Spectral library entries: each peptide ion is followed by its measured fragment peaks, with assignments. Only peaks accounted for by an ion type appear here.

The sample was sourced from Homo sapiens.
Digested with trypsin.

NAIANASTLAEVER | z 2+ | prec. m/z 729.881
1160.604, 67.6 (y11)
1089.554, 64.9 (y10)
975.496, 29.9 (y9)
904.474, 100.0 (y8)
817.437, 22.0 (y7)
725.353, 49.6 (b8-18)
721.369, 27.0 (precursor-17^2+)
720.875, 20.8 (precursor-18^2+)
716.389, 25.3 (y6)
642.318, 23.5 (b7)
637.344, 20.2 (y12^2+)
603.309, 69.1 (y5)
555.284, 20.7 (b6)
527.292, 22.8 (a6)
484.250, 27.4 (b5)
370.205, 44.3 (b4)
Estimated confidence: confident

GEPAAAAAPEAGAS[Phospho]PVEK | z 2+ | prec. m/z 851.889
1348.616, 3.2 (y14)
1277.576, 9.7 (y13)
1206.542, 17.7 (y12)
1135.502, 26.9 (y11)
1133.514, 2.9 (b14-98)
1108.580, 2.9 (y12-98)
1064.507, 2.7 (b13)
1064.470, 70.0 (y10)
967.425, 2.5 (y9)
966.490, 18.7 (y10-98)
936.435, 3.9 (b11)
865.411, 6.2 (b10)
843.373, 2.2 (precursor-17^2+)
838.374, 2.5 (y8)
803.404, 11.3 (precursor-98^2+ iso1)
802.900, 7.7 (precursor-98^2+)
758.858, 66.3 (y16^2+)
710.367, 4.8 (y16-98^2+ iso1)
709.864, 3.7 (y16-98^2+)
639.311, 100.0 (b8)
639.279, 10.4 (y5)
621.309, 2.3 (b8-18)
611.313, 3.1 (a8)
568.274, 44.0 (b7)
568.255, 4.0 (y11^2+)
550.262, 2.2 (b7-18)
541.296, 2.2 (y5-98)
540.280, 6.2 (a7)
532.737, 2.3 (y10^2+)
497.238, 33.3 (b6)
472.278, 14.6 (y4)
453.244, 4.3 (internal-PAAAAA)
426.197, 23.6 (b5)
398.204, 1.9 (a5)
382.206, 5.1 (internal-PAAAA)
Estimated confidence: confident